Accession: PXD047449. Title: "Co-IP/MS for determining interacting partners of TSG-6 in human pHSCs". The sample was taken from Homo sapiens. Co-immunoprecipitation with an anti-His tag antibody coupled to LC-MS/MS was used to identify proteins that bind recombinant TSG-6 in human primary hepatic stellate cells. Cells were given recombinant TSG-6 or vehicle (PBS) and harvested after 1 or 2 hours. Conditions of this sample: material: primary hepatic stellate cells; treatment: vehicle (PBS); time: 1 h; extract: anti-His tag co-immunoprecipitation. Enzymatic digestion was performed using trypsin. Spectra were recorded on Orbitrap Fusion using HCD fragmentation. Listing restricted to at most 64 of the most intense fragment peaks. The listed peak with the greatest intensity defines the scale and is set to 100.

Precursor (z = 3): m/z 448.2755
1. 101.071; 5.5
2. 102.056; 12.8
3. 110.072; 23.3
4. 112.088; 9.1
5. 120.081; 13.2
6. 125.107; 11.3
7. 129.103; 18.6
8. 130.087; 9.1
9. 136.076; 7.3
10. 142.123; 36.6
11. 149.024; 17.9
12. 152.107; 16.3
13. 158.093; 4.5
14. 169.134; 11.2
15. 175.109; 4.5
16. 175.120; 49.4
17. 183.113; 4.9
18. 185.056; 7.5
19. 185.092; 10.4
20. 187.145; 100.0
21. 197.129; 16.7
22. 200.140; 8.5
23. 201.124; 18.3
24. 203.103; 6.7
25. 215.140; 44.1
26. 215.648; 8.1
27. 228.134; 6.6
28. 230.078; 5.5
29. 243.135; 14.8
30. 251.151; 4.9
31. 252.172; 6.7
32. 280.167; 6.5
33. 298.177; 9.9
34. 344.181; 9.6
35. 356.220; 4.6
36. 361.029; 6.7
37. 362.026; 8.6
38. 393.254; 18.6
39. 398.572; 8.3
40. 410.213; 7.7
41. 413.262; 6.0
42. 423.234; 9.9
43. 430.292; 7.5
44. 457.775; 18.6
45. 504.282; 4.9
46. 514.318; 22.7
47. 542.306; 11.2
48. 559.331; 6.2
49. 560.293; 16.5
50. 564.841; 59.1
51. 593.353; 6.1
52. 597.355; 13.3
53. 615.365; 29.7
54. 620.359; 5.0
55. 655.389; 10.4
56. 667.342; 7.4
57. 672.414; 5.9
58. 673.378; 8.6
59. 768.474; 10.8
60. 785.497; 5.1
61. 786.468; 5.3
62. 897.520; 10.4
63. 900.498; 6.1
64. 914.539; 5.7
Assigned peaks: 175.120 is y1, 430.292 is y3, 215.648 is y3++, 559.331 is y4, 280.167 is y4++, 672.414 is y5, 785.497 is y6, 393.254 is y6++, 914.539 is y7, 457.775 is y7++, 514.318 is y8++, 564.841 is y9++, 615.365 is y10++, 215.140 is b2, 158.093 is y1-NH3, 413.262 is y3-NH3, 542.306 is y4-NH3, 655.389 is y5-NH3, 768.474 is y6-NH3, 897.520 is y7-NH3, 197.129 is b2-H2O, 298.177 is b3-H2O, 187.145 is a2, 175.109 is int. TT-CO, 185.092 is int. TT-H2O, 203.103 is int. TT, 243.135 is int. LE, 344.181 is int. TLE, 356.220 is int. LEL, 102.056 is imm E, 112.088 is imm R-NH3
Assignment: LTTLELLEVRR
Confidence: confident
Also possible: none in contention
Modifications: none
Elemental formula: C59H107N17O18
Precursor error: +5.0 ppm
Bonds covered: 9 of 10
Precursor neutral mass: 1341.805 Da